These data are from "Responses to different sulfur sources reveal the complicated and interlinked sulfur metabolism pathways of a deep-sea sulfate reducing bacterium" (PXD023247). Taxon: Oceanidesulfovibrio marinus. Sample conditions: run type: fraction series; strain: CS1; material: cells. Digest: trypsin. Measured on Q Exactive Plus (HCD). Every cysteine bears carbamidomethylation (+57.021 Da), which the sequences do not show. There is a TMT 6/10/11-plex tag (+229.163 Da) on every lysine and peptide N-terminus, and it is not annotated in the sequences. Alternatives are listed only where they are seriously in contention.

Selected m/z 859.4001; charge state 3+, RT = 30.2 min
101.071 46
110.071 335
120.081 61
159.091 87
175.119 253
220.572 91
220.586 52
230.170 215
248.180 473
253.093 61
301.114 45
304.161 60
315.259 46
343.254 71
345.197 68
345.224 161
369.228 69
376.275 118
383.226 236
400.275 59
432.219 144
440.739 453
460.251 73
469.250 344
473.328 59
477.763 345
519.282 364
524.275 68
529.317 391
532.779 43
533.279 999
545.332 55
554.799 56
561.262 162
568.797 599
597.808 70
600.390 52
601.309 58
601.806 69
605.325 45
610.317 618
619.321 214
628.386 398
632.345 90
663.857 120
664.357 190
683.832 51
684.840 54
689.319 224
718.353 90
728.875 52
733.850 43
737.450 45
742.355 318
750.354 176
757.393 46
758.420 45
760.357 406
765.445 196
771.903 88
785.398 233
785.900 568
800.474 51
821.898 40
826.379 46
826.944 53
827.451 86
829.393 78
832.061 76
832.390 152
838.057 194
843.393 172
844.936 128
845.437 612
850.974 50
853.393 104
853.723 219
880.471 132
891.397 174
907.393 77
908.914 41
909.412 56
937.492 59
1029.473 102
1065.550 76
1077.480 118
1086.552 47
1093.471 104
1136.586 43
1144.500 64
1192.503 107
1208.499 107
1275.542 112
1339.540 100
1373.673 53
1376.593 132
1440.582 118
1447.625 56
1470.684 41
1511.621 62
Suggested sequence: IGEVHDGQATM(ox)DWMAQEQER [0.70] or IGEVHDGQATMDWM(ox)AQEQER [0.25]
Assignments (top candidate): 101.071 is Imm-Q | 110.071 is Imm-H | 159.091 is Imm-W | 175.119 is y1 | 230.170 is cleaved tag | 253.093 is HD internal | 301.114 is DGQ internal | 304.161 is y2 | 315.259 is a1 | 343.254 is b1 | 383.226 is b5++ | 400.275 is b2 | 432.219 is y3 | 440.739 is b6++ | 469.250 is b7++ | 524.275 is b8-H2O++ | 529.317 is b3 | 533.279 is b8++ | 561.262 is y4 | 568.797 is b9++ | 600.390 is a4 | 610.317 is b10-H2O++ | 619.321 is b10++ | 628.386 is b4 | 683.832 is b11-H2O++ | 689.319 is y5 | 737.450 is a5 | 750.354 is b12++ | 760.357 is y6 | 765.445 is b5 | 838.057 is p-CH4SO+++ | 843.393 is b13++ | 853.393 is p-H2O+++ | 853.723 is p-NH3+++ | 880.471 is b6 | 891.397 is y7 | 908.914 is b14++ | 909.412 is b14++ isotope | 937.492 is b7 | 1065.550 is b8 | 1077.480 is y8 | 1136.586 is b9 | 1192.503 is y9 | 1275.542 is y10-CH4SO | 1339.540 is y10 | 1376.593 is y11-CH4SO | 1440.582 is y11 | 1447.625 is y12-CH4SO | 1511.621 is y12